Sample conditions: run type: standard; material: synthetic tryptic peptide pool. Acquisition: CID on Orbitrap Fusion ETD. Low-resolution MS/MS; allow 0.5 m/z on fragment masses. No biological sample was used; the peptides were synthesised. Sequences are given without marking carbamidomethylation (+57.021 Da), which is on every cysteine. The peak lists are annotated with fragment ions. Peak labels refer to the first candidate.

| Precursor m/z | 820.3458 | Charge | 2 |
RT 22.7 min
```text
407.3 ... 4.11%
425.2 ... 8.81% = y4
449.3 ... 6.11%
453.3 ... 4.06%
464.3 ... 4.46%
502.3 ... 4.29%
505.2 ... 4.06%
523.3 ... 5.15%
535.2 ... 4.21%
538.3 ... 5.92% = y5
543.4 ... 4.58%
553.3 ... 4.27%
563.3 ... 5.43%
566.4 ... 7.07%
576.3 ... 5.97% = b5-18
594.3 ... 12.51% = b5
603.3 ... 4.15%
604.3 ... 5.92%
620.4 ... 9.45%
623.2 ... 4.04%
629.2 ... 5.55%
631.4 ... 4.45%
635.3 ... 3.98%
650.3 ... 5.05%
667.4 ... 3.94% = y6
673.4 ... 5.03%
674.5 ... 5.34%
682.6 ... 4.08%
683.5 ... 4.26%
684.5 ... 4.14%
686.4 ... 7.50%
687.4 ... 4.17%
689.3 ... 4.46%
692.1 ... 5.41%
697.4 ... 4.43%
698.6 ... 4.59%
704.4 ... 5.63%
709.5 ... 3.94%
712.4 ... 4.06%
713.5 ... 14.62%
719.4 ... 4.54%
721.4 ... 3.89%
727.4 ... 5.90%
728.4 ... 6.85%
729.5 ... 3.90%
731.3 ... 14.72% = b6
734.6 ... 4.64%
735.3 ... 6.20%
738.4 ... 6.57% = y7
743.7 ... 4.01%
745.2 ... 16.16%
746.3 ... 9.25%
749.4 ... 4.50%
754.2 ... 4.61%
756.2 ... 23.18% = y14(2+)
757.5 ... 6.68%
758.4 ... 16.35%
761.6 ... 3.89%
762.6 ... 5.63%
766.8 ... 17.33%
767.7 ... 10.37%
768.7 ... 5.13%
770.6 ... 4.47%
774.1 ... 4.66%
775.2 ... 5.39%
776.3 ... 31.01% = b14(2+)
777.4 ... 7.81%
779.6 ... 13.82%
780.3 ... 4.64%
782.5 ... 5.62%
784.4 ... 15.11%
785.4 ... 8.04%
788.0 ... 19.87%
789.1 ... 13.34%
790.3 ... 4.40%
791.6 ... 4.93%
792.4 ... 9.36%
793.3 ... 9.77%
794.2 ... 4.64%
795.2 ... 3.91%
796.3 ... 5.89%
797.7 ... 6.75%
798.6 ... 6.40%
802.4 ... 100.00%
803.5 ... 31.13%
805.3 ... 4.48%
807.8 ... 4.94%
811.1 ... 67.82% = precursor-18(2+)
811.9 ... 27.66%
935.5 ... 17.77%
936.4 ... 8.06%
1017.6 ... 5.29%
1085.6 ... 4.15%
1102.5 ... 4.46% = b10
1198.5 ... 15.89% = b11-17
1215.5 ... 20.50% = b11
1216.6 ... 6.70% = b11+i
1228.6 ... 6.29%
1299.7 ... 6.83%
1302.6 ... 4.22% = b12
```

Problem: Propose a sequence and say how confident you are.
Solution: QFTGCHGNAEISTM(ox)A - firm, 99%

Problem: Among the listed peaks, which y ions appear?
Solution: y4, y5, y6, y7 and y14.